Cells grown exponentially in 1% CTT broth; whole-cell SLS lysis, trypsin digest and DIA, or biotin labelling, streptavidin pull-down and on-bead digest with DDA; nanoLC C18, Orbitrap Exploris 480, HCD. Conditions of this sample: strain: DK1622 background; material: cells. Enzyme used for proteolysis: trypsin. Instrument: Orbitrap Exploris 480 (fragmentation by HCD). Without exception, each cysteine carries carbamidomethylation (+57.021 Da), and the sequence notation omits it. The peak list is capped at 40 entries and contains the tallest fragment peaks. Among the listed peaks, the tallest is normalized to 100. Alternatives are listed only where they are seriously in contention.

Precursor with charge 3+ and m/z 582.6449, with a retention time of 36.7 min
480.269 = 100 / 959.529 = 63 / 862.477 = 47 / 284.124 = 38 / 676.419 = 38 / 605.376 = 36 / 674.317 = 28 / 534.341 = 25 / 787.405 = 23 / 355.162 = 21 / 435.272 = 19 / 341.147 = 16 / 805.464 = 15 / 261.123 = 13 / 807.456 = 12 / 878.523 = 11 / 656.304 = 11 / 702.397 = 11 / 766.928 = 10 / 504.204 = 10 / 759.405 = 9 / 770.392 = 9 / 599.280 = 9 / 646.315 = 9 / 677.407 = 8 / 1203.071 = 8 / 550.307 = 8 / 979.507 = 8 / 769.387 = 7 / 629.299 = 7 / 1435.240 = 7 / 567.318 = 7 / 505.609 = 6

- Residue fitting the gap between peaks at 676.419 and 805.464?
  Gap of 129.045 observed, consistent with residue mass 129.043 for glutamate (E).

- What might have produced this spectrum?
  YGPADGLIPGEAAVFLR (prob. 99%)

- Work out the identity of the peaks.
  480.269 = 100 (y(9)^2) / 959.529 = 63 (y(9)) / 862.477 = 47 (y(8)) / 284.124 = 38 (int. PAD) / 676.419 = 38 (y(6)) / 605.376 = 36 (y(5)) / 674.317 = 28 (b(7)) / 534.341 = 25 (y(4)) / 787.405 = 23 (b(8)) / 355.162 = 21 (int. PGEA) / 435.272 = 19 (y(3)) / 341.147 = 16 (int. GPAD) / 805.464 = 15 (y(7)) / 261.123 = 13 (?) / 807.456 = 12 (?) / 878.523 = 11 (?) / 656.304 = 11 (b(7)-18) / 702.397 = 11 (?) / 766.928 = 10 (?) / 504.204 = 10 (b(5)) / 759.405 = 9 (a(8)) / 770.392 = 9 (?) / 599.280 = 9 (?) / 646.315 = 9 (?) / 677.407 = 8 (?) / 1203.071 = 8 (?) / 550.307 = 8 (?) / 979.507 = 8 (?) / 769.387 = 7 (b(8)-18) / 629.299 = 7 (?) / 1435.240 = 7 (?) / 567.318 = 7 (int. PADGLI) / 505.609 = 6 (?)